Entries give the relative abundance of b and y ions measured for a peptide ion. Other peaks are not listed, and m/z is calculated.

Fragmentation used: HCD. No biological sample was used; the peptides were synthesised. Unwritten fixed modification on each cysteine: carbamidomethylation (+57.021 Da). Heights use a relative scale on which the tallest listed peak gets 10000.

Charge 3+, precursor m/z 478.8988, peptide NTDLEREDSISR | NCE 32
706.337/600 (y6)
660.823/3601 (y11(2+))
610.299/8999 (y10(2+))
577.294/700 (y5)
552.786/10000 (y9(2+))
496.244/3899 (y8(2+))
462.267/2600 (y4)
431.723/2200 (y7(2+))
375.235/600 (y3)
331.125/200 (b3)
262.151/1300 (y2)
216.098/800 (b2)
175.119/1100 (y1)

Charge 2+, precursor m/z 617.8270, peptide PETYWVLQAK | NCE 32
1137.594/3635 (y9)
1008.551/8184 (y8)
907.504/1818 (y7)
776.361/1818 (b6)
744.440/5454 (y6)
677.293/909 (b5)
558.361/2727 (y5)
491.214/1818 (b4)
459.293/4546 (y4)
346.208/2727 (y3)
328.150/4546 (b3)
227.103/10000 (b2)
218.150/2727 (y2)
147.113/7271 (y1)

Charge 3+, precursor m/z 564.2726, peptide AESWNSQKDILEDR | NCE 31
1217.612/612 (y10)
1103.569/612 (y9)
1016.537/408 (y8)
888.479/612 (y7)
810.387/1021 (y13(2+))
760.384/2041 (y6)
745.865/10000 (y12(2+))
702.349/2041 (y11(2+))
645.357/1632 (y5)
609.310/3674 (y10(2+))
552.288/1224 (y9(2+))
532.273/2856 (y4)
444.743/408 (y7(2+))
419.188/1632 (y3)
290.146/1021 (y2)
288.119/204 (b3)
201.087/3264 (b2)
175.119/3062 (y1)

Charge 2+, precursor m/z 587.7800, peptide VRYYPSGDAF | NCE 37
1009.474/700 (b9)
938.437/10000 (b8)
823.410/600 (b7)
766.388/600 (b6)
593.257/300 (y6)
582.303/3999 (b4)
419.240/700 (b3)
340.182/100 (b5(2+))
256.177/800 (b2)
237.123/900 (y2)
166.086/5098 (y1)